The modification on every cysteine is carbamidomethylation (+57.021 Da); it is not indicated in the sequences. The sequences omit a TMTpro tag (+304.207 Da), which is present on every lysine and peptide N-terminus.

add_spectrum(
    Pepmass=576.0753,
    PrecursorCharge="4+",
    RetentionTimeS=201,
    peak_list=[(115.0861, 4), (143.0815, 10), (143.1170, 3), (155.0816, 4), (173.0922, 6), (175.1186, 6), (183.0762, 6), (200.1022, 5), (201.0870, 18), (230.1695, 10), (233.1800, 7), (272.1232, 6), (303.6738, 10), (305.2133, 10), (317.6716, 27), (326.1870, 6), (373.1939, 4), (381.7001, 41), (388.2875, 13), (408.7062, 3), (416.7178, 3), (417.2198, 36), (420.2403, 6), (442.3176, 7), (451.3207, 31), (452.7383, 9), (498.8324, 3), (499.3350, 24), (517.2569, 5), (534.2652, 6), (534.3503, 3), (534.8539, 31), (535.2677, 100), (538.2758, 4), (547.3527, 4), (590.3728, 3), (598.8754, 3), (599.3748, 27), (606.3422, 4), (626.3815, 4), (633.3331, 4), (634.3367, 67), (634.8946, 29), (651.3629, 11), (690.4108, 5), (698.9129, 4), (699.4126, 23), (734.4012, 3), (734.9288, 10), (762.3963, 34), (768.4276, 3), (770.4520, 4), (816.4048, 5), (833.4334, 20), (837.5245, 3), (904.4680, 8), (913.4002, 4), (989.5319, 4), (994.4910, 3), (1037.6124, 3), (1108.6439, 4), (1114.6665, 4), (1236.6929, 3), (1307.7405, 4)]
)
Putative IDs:
#1 DDVQAAEAEANKK	99%
PTMs: only the fixed ones; Elemental formula: C80[13C]21H168N20[15N]6O33; Monoisotopic mass: 2300.2794 Da; Error: -3.2 ppm; Explained intensity: 67%; Bonds covered: 12 of 12; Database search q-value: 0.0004; Organism: Homo sapiens; Precursor neutral mass: 2300.272 Da
Matched peaks: 115.0861 internal AA-CO; 143.0815 internal AA; 173.0922 internal AE-CO; 183.0762 internal AE-H2O; 200.1022 internal QA; 201.0870 internal AE; 272.1232 internal AAE; 305.2133 cleaved tag; 420.2403 b1; 442.3176 y2²⁺; 451.3207 y1; 499.3350 y3²⁺; 517.2569 b2-H2O; 534.8539 y4²⁺; 535.2677 b2; 547.3527 internal NK; 590.3728 y5-H2O²⁺; 599.3748 y5²⁺; 606.3422 a3; 626.3815 y6-NH3²⁺; 634.3367 b3; 634.8946 y6²⁺; 690.4108 y7-H2O²⁺; 699.4126 y7²⁺; 734.4012 a4; 734.9288 y8²⁺; 762.3963 b4; 770.4520 y9²⁺; 816.4048 b5-NH3; 833.4334 b5; 904.4680 b6

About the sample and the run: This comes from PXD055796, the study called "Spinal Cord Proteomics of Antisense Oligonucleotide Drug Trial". The biological source of the sample is Homo sapiens. Post-mortem spinal cord tissue from C9orf72 ALS patients treated with the antisense oligonucleotide BIIB078, untreated C9orf72 ALS cases and controls was profiled by global proteomics to assess target engagement and proteome changes. Samples were TMT-multiplexed in two batches, each fractionated offline by high-pH reversed-phase chromatography. Sample details: run type: fraction series; material: spinal cord tissue; extract: high-pH reversed-phase peptide fraction; fraction: 56. Proteins were subjected to digestion with trypsin. Run on Orbitrap Astral, fragmented with HCD.